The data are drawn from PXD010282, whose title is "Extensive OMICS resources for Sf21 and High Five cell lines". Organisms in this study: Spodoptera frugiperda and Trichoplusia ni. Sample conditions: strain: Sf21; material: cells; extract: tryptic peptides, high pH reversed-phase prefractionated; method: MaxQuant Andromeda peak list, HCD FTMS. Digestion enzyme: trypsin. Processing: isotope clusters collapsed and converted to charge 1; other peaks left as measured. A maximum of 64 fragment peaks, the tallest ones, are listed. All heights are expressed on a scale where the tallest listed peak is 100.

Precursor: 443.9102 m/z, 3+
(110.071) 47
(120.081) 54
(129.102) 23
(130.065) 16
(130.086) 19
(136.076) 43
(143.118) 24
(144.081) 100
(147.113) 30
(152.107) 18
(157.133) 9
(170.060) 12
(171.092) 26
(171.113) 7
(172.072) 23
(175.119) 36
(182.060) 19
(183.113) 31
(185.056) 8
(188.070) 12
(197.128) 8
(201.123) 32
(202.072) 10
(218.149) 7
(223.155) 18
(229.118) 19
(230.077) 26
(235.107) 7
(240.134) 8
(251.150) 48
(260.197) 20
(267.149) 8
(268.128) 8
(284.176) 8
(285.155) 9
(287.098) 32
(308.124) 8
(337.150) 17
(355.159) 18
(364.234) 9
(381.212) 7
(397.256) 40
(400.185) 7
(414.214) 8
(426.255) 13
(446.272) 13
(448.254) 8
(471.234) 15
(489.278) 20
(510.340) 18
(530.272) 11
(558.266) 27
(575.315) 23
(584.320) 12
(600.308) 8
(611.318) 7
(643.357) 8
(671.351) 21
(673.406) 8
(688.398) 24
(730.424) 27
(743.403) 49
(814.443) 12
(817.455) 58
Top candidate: LDNGLSGYIHIK
Certainty: almost certain, 99%
Calculated mass: 1328.7089 Da
Error: -0.1 ppm
Bond coverage: 9 of 11
Observed mass: 1328.709 Da
Order not shown by the fragments: L1-D2, N3-G4
Fragment annotation: {"147.11": "y1", "260.20": "y2", "397.26": "y3", "510.34": "y4", "673.41": "y5", "730.42": "y6", "817.46": "y7", "229.12": "b2", "400.19": "b4", "129.10": "y1-H2O", "130.09": "y1-NH3", "201.12": "a2", "285.16": "internal-NGL", "287.10": "internal-DNG", "308.12": "internal-SGY", "364.23": "internal-IHI", "414.21": "internal-YIH", "471.23": "internal-GYIH", "110.07": "immonium H", "136.08": "immonium Y"}